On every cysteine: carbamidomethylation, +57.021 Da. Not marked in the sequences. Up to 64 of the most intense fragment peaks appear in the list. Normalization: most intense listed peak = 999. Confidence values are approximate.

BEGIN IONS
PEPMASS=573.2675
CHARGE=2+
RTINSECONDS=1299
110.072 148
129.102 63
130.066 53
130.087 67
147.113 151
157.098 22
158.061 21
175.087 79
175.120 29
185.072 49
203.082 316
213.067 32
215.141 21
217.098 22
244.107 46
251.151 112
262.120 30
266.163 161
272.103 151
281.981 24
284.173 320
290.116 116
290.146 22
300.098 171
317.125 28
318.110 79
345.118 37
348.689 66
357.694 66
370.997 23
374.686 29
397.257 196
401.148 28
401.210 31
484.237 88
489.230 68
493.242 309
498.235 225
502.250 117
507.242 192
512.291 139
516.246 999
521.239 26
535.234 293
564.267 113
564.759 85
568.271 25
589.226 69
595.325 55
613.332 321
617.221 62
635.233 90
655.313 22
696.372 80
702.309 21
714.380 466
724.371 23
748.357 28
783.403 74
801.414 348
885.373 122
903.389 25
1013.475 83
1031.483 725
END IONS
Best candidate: (carb)-N(deam)WSTTDIHK 0.99
Chemical formula: C49H72N14O18 | Explained intensity: 36% | From protein: Glycogenin-2 (GYG2, O15488) | Protein positions: 206-214 | Species: Homo sapiens | Precursor neutral mass: 1144.520 Da | Residues whose order the peaks leave open: N1-W2, T5-D6
Peaks accounted for: y6 = 714.380; y7 = 801.414; y5 = 613.332; y2 = 284.173; y3 = 397.257; y2-H2O = 266.163; y1 = 147.113; Imm-H = 110.072; prec-H2O++ = 564.267; prec-NH3++ = 564.759; y6-H2O = 696.372; y7-H2O = 783.403; y1-NH3 = 130.087; y6++ = 357.694; y6-H2O++ = 348.689; y1-H2O = 129.102; b5-NH3 = 617.221; y5-H2O = 595.325; b2 = 345.118; y7++ = 401.210; a2 = 317.125

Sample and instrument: The sample derives from Homo sapiens. The peptides result from digestion with trypsin. The spectra were recorded with HCD fragmentation.